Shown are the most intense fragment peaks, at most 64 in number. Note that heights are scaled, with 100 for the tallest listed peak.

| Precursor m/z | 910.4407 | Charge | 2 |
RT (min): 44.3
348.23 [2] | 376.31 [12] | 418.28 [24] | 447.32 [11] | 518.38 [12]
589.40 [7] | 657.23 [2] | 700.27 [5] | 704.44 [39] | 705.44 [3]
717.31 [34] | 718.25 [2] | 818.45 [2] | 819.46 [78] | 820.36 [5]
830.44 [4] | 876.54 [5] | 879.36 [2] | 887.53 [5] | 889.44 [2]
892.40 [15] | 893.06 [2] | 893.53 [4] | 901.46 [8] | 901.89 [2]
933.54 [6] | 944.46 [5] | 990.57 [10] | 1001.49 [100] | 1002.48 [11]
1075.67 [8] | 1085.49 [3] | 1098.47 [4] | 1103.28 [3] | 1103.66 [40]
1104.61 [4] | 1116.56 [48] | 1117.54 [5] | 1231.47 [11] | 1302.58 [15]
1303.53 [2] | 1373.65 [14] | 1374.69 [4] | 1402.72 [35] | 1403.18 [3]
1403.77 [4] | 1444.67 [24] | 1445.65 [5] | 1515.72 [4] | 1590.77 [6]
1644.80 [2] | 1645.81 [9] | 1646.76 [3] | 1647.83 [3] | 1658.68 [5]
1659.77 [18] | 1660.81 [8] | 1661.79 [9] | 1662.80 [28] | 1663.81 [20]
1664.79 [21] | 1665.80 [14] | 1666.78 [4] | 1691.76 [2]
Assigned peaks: y3 +NER = 418.28; y6 +PSD = 717.31; y7 +L = 830.44; y8 +G = 887.53; y9 +G = 944.46; y10 +G = 1001.49; y11 +D = 1116.56; y12 +D = 1231.47; y13 +A = 1302.58; y14 +A = 1373.65; y15 +A = 1444.67; b1 +[TMTpro]-A = 376.31; b2 +A = 447.32; b3 +A = 518.38; b4 +A = 589.40; b5 +D = 704.44; b6 +D = 819.46; b7 +G = 876.54; b8 +G = 933.54; b9 +G = 990.57; b10 +L = 1103.66; b13 +PSD = 1402.72; b15 +NE = 1645.81; y6-NH3 = 700.27; y11-H2O = 1098.47; b10-H2O = 1085.49; a1 = 348.23; a10 = 1075.67; precursor-H2O²⁺ = 901.46; b5+i = 705.44; y6+i = 718.25; b6+i = 820.36; y10+i = 1002.48; b10+i = 1104.61; y11+i = 1117.54; y13+i = 1303.53; y15+i = 1445.65; b15+i = 1646.76
Assignment: [TMTpro]-AAAADDGGGLPSDNER (very strong, 99%)
PTMs: a TMTpro tag on the N-terminus | Monoisotopic mass: 1818.8669 Da | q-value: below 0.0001 | Protein: ATPase component of ABC transporter (KY5_0005c, A0A291QNM4) | Taxon: Streptomyces formicae | Observed mass: 1818.867 Da | Order not shown by the fragments: P11-D13, N14-E15

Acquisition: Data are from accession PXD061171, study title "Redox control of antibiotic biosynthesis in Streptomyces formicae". The sample was prepared from Streptomyces formicae. Conditions of this sample: material: whole-cell biomass; medium: SFM agar; time: 5 days growth. Proteins were digested with trypsin. Instrument = Orbitrap Eclipse; fragmentation = CID. Fragment tolerance: 0.5 m/z.